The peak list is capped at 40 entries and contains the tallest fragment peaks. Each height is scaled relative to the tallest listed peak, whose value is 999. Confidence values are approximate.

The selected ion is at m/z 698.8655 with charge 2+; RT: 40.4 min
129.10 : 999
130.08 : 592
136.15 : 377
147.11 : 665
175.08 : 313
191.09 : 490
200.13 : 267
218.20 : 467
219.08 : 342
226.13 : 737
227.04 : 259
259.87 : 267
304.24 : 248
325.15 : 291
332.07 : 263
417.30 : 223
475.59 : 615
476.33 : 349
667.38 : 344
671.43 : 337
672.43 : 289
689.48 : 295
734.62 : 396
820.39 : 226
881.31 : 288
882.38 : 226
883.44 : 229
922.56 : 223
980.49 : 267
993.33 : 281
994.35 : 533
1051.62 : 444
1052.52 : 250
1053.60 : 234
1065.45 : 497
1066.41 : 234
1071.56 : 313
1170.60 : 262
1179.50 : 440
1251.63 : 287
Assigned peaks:
129.10 → y1-H2O
147.11 → y1
475.59 → y8^2+
1065.45 → y9
191.09 → a2
218.20 → y2
1051.62 → b9
1179.50 → b10
136.15 → immonium Y
881.31 → b7
980.49 → b8
200.13 → y2-H2O
332.07 → b3
1052.52 → b9 isotope
304.24 → a3
1066.41 → y9 isotope
417.30 → y4
Proposed peptide: AFLDYRDVAQAK (0.99)
Calculated mass: 1395.7147 Da
Precursor error: +1.3 ppm
Share of listed intensity explained: 48%
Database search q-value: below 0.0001

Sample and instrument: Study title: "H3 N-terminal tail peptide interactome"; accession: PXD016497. The sample is from Xenopus laevis. Recorded for this sample: material: egg extract; extract: biotinylated H3.3 N-terminal tail peptide pull-down, streptavidin beads. enzyme=trypsin. Spectra from Orbitrap Fusion, fragmentation method HCD. Fragments were measured at unit resolution, so match them within 0.5 m/z.